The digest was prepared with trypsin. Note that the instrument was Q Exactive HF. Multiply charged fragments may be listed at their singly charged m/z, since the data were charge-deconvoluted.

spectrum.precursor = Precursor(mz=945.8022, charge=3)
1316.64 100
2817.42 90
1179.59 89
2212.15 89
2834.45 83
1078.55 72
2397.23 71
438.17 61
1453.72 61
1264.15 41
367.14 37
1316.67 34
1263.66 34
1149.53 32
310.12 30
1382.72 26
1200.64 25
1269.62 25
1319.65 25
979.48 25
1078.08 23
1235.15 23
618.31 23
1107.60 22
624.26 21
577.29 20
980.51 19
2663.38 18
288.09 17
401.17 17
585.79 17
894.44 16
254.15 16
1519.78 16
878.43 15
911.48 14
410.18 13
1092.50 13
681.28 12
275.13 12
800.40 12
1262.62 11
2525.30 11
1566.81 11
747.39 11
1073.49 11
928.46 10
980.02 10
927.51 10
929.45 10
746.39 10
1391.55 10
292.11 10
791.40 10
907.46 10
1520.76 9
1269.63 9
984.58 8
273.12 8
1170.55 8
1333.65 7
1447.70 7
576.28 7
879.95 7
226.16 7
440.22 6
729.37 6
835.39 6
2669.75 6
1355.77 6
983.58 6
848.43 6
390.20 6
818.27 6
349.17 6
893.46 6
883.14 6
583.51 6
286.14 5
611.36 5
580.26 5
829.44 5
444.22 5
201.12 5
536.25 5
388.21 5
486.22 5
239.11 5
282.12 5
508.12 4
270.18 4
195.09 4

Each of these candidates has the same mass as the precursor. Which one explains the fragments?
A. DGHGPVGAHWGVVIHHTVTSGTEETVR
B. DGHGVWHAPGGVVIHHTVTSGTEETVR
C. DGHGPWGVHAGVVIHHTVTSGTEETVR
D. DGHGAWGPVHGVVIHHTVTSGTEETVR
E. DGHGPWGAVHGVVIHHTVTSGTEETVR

The answer is D.

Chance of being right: 99%
Fragment annotation:
mz,ion
195.09,GH internal
201.12,TV internal
239.11,HT internal
254.15,GPV internal
275.13,HH internal
282.12,a3
292.11,b3-H2O
310.12,b3
367.14,b4
410.18,a5
438.17,b5
536.25,b11++
585.79,b12++
624.26,b6
681.28,b7
791.40,y7
878.43,y8
907.46,y26+++
911.48,y17++
979.48,y9
980.02,y18++
1078.08,y20++
1078.55,y10
1170.55,b12
1179.59,y11
1235.15,y23++
1263.66,y24++
1269.62,b13
1316.64,y12
1382.72,b14
1453.72,y13
1519.78,b15
1566.81,y14
2212.15,y21
2663.38,y25